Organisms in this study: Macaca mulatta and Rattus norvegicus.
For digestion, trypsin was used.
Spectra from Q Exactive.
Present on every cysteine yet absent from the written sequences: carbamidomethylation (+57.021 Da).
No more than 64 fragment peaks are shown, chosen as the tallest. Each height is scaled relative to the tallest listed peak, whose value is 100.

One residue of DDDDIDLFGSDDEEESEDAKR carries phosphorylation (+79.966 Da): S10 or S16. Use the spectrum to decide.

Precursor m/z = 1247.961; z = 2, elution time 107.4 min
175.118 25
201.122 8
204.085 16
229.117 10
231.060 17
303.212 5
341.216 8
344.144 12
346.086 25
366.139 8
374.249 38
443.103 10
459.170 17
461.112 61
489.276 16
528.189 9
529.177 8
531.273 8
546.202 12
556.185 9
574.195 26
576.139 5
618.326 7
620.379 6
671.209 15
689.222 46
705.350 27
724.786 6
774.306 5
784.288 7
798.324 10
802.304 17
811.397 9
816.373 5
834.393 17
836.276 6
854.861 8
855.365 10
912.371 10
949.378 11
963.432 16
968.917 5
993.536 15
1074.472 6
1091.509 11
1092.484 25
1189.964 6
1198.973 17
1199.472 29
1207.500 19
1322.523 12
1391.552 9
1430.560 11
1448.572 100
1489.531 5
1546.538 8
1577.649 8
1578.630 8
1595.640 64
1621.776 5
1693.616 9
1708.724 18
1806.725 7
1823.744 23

DDDDIDLFGS(+79.97)DDEEESEDAKR, modified at S10. When tested against y6 at 705.350, y9 at 1092.484 and y10 at 1207.500, the placement at S10 holds and the placement at S16 does not.

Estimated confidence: 99%
Peak annotations:
mz,ion
175.118,y1
201.122,int DI-CO
229.117,int DI
231.060,b2
303.212,y2
344.144,int DDI
346.086,b3
374.249,y3
443.103,b4-H2O
459.170,int DDDI
461.112,b4
489.276,y4
546.202,a5
556.185,b5-H2O
574.195,b5
671.209,b6-H2O
689.222,b6
705.350,y6
724.786,y13-H3PO4 2+
774.306,a7
784.288,b7-H2O
798.324,y14-H3PO4 2+
802.304,b7
816.373,y7-H2O
834.393,y7
854.861,y15-H3PO4 2+
855.365,y15-H3PO4 2+ iso1
912.371,y16-H3PO4 2+
949.378,b8
963.432,y8
968.917,y17-H3PO4 2+
1074.472,y9-H2O
1092.484,y9
1198.973,precursor-H3PO4 2+
1199.472,precursor-H3PO4 2+ iso1
1207.500,y10
1322.523,y11
1391.552,y12-H3PO4
1448.572,y13-H3PO4
1489.531,y12
1546.538,y13
1595.640,y14-H3PO4
1693.616,y14
1708.724,y15-H3PO4
1823.744,y16-H3PO4